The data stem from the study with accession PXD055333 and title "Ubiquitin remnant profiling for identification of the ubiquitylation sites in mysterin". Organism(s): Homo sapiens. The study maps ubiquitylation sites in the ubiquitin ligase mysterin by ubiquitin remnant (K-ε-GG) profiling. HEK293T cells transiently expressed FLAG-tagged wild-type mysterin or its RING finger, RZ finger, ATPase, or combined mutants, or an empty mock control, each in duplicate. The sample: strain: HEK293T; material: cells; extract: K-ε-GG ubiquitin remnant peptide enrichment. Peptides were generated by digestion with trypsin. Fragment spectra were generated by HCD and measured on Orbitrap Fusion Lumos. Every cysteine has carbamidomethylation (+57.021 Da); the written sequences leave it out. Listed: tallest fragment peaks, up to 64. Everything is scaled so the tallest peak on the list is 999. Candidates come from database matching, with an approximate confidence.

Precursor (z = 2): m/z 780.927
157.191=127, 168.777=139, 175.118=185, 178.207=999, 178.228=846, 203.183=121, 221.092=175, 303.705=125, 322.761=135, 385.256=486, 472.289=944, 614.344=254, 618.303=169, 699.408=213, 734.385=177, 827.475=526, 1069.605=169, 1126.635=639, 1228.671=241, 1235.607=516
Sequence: YGLTGK[+114.0429]QQVSPIR [99%]
Modifications: a diglycine remnant of ubiquitin on K6
Elemental formula: C68H113N21O21
Monoisotopic mass: 1559.8420 Da
Bonds covered: 9 of 12
Species: Homo sapiens
Peak labels: [(175.118, "y1"), (385.256, "y3"), (472.289, "y4"), (699.408, "y6"), (827.475, "y7"), (1069.605, "y8"), (1126.635, "y9"), (614.344, "y10++"), (221.092, "b2"), (734.385, "b6")]